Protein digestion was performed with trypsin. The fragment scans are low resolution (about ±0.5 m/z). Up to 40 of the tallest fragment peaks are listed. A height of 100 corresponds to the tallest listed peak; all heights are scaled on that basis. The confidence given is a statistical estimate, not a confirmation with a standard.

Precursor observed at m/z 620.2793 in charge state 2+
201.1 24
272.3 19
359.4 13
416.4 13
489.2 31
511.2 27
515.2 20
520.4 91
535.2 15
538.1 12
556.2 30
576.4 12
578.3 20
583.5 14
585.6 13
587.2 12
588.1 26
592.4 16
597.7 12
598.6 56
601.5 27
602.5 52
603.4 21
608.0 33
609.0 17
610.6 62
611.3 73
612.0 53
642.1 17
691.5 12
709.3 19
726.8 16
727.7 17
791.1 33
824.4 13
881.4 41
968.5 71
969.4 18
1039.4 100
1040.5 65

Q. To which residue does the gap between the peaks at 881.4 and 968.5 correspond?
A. gap=87.1; residue=serine (S); residue mass=87.0

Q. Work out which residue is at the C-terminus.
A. Lysine (K)

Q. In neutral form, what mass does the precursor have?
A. 1238.544 Da, i.e. (m/z − 1.00728) × 2.

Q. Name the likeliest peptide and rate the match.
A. SIASGDMDSAASK (prob. 99%)

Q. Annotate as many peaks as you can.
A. y6 at 578.3; y7 +M at 709.3; y8 +D at 824.4; y9 +G at 881.4; y10 +S at 968.5; y11 +A at 1039.4; y11^2 at 520.4; b2 +SI at 201.1; b3 +A at 272.3; b5 +SG at 416.4; y11-H2O^2 at 511.2; parent-H2O^2 at 611.3; y10 iso1 at 969.4; y11 iso1 at 1040.5

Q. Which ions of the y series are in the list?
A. y6, y7, y8, y9, y10 and y11.

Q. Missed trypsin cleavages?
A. It has none.

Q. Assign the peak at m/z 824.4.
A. m/z 824.4 represents y8, namely the last 8 residues (DMDSAASK), charge 1+.

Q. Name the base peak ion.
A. m/z: 1039.4 | Ion: y11 | Description: the last 11 residues (ASGDMDSAASK), charge 1+